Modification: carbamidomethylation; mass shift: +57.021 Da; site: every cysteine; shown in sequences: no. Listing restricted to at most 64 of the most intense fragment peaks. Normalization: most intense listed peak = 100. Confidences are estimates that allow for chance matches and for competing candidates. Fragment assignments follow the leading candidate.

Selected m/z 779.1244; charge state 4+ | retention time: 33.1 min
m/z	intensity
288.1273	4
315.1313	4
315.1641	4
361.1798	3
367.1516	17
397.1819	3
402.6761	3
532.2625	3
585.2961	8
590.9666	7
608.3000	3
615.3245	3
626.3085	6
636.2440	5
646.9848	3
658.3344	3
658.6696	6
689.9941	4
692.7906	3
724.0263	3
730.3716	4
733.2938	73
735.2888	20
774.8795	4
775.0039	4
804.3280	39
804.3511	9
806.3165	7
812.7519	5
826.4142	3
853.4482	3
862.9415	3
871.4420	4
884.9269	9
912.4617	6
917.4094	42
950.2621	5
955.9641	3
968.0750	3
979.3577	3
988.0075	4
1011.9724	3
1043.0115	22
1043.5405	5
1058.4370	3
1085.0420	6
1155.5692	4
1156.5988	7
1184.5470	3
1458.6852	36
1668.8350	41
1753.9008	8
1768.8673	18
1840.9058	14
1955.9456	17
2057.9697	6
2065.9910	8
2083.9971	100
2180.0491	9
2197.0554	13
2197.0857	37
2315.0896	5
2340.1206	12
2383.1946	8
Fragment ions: 361.1798 -> y3 +GER, 636.2440 -> y5 +CD, 733.2938 -> y6 +P, 367.1516 -> y6 2+, 804.3280 -> y7 +A, 402.6761 -> y7 2+, 917.4094 -> y8 +L, 1458.6852 -> b12, 1668.8350 -> b14 +PI, 1840.9058 -> b16 +TA, 1955.9456 -> b17 +D, 2083.9971 -> b18 +Q, 2197.0857 -> b19 +L, 1155.5692 -> b20 2+ +L, 826.4142 -> b14-NH3 2+, 912.4617 -> b16-NH3 2+, 2065.9910 -> b18-H2O, 2180.0491 -> b19-NH3, 774.8795 -> precursor-NH3 4+, 315.1313 -> QDA internal, 626.3085 -> PITADQ internal
Sequence: KNQLEVM(ox)REQDAPITADQLLAPCDGER (strong)
PTMs: oxidation on M7
Molecular formula: C128H213N39O47S2
Calculated mass: 3112.4917 Da
Matched intensity: 64%
Cleavages seen: 10 of 26
Protein's organism: Escherichia coli
Stretches of unproven order: K1-A12, P13-I14, T15-A16, C23-D24, G25-R27

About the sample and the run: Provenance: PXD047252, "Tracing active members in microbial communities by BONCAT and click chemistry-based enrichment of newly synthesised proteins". Species in the dataset: Saccharomyces cerevisiae and Escherichia coli str. K-12 substr. W3110. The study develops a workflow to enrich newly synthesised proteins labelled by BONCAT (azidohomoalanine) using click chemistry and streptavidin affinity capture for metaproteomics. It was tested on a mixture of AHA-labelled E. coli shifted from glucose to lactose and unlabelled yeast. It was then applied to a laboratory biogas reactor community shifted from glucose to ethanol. Sample conditions: extract: newly synthesised protein eluate (amino acid-blocked streptavidin beads). Enzyme used for proteolysis: trypsin. Recorded on Bruker Daltonics timsTOF series.